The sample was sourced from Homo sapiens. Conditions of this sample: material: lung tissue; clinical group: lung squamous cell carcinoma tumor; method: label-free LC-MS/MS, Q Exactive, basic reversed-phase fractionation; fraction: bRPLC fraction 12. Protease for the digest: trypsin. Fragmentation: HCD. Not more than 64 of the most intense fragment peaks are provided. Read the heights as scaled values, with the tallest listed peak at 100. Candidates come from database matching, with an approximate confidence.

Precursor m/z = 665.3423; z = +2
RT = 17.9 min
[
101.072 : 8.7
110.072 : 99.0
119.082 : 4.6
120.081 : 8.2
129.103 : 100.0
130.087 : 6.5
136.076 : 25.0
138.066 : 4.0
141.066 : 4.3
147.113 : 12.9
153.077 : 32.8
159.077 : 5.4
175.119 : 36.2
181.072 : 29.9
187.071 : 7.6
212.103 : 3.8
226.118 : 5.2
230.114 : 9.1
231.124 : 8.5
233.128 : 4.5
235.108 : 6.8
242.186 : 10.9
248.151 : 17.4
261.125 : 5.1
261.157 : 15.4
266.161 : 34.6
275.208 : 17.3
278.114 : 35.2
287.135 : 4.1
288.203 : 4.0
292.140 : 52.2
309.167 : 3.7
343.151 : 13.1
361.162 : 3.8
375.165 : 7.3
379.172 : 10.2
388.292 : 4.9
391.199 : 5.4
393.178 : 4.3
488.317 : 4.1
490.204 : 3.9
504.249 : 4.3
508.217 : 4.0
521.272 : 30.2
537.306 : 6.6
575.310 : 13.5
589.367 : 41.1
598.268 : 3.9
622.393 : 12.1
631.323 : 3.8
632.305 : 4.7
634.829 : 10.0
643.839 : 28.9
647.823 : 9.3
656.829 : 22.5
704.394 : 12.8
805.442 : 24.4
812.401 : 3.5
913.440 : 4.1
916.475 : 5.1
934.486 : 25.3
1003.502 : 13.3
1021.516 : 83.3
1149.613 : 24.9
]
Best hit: [+43.0058]-HKSETDTSLIR [high, 99%]
Intensity explained: 51%
Precursor neutral mass: 1328.670 Da
Interpreted peaks:
110.072,imm H
153.077,a1
175.119,y1
181.072,b1
288.203,y2
292.140,b2-NH3
309.167,b2
379.172,b3-NH3
488.317,y4
508.217,b4-NH3
575.310,y10^2
589.367,y5
656.829,parent-NH3^2
704.394,y6
805.442,y7
916.475,y8-H2O
934.486,y8
1003.502,y9-H2O
1021.516,y9
1149.613,y10